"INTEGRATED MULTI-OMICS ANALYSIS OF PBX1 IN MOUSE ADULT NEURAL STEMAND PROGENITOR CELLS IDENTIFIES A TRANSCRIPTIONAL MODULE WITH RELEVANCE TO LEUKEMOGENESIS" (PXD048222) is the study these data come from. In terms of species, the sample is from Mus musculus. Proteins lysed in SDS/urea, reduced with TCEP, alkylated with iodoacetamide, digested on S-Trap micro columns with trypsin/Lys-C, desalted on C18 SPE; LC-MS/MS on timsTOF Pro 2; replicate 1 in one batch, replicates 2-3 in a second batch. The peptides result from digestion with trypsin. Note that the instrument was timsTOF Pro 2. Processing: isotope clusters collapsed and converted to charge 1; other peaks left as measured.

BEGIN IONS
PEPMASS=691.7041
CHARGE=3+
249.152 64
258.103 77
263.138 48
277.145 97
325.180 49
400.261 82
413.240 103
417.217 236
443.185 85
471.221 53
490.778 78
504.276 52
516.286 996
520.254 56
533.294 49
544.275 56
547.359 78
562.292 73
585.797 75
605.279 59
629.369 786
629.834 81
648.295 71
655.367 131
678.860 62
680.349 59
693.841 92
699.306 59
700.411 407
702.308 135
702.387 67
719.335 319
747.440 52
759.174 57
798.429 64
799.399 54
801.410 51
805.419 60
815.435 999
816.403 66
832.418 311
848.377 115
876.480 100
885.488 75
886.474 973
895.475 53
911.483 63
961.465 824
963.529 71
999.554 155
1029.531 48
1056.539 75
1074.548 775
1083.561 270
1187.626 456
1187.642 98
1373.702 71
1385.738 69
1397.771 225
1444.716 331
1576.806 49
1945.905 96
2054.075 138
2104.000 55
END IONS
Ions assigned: 700.411 (b13^2) | 886.474 (y8) | 961.465 (b9) | 999.554 (y9) | 1056.539 (b10-H2O) | 1074.548 (b10) | 1187.642 (b11)
Possible sequences: {"KAQTAQDFAIIVLEDGTPR": "60%", "something else": "40%"}
Measured neutral mass: 2072.090 Da